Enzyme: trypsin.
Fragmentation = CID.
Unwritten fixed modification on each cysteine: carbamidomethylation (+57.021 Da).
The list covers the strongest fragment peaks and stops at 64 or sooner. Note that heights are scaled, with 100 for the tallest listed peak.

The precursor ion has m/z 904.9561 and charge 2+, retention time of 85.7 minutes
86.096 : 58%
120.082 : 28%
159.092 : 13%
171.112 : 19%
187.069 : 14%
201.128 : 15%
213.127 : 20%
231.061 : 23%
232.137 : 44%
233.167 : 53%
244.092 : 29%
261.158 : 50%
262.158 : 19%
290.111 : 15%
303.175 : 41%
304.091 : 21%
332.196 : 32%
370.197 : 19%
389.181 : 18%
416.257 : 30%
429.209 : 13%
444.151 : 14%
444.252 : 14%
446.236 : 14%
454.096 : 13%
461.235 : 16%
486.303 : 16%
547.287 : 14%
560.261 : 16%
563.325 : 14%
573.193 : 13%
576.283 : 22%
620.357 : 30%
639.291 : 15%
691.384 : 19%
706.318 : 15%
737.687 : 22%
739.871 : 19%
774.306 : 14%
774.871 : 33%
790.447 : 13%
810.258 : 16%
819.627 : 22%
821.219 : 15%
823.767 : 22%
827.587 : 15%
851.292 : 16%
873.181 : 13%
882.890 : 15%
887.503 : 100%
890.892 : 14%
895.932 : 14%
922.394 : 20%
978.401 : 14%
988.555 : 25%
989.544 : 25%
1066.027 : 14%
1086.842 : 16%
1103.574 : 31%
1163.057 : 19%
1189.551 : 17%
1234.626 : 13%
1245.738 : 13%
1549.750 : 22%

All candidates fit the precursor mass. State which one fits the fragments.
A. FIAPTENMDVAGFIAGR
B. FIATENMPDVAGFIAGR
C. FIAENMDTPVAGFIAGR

The answer is C.

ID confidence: 0.99
Interpreted peaks: y2 (232.14) | y3 (303.18) | y4 (416.26) | y5 (563.33) | y7 (691.38) | y8 (790.45) | y9 (887.50) | y9^2+ (444.25) | y10 (988.56) | y11 (1103.57) | y12 (1234.63) | y15^2+ (774.87) | b2 (261.16) | b3 (332.20) | b4 (461.24) | b6 (706.32) | b8 (922.39) | b11 (1189.55) | a2 (233.17) | p-H2O^2+ (895.93) | int(VA) (171.11) | int(EN) (244.09) | imm L/I (86.10) | imm F (120.08)